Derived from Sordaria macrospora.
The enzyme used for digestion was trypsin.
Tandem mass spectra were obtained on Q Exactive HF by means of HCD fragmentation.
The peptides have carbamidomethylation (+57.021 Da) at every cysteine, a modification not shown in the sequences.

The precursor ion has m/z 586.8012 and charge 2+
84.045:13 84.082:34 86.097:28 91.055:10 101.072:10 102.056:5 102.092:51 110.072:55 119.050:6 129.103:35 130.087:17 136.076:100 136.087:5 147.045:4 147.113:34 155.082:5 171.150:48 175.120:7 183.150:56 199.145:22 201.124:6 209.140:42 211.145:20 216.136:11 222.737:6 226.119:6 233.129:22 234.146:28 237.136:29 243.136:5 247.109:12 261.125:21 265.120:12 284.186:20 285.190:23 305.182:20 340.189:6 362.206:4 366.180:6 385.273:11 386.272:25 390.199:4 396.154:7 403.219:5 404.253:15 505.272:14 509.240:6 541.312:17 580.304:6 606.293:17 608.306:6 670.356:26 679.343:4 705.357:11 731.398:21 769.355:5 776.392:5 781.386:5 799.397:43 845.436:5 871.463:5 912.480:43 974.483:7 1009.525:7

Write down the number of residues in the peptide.
The peptide has 10 residues.

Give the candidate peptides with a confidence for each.
YPLEEHVASK
Confidence: confident

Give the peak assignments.
147.11 y1; 234.15 y2; 305.18 y3; 404.25 y4; 541.31 y5; 670.36 y6; 799.40 y7; 912.48 y8; 505.27 y9^2; 261.13 b2; 769.36 b6; 129.10 y1-H2O; 130.09 y1-NH3; 216.14 y2-H2O; 781.39 y7-H2O; 233.13 a2; 183.15 int. PL-CO; 209.14 int. HV-CO; 211.15 int. PL; 237.14 int. HV; 243.14 int. LE; 340.19 int. PLE; 366.18 int. EHV; 396.15 int. EEH; 509.24 int. LEEH; 606.29 int. PLEEH; 705.36 int. PLEEHV; 84.05 immonium E-H2O; 84.08 immonium K-NH3; 86.10 immonium L/I; 102.06 immonium E; 110.07 immonium H; 136.08 immonium Y

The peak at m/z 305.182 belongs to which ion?
The peak at m/z 305.182 is assigned to y3, which represents the last 3 residues (ASK), charge 1+.

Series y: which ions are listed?
y1, y2, y3, y4, y5, y6, y7, y8 and y9.

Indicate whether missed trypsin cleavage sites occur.
Missed cleavages: none.

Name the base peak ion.
It is immonium Y at m/z 136.076: the immonium ion of tyrosine.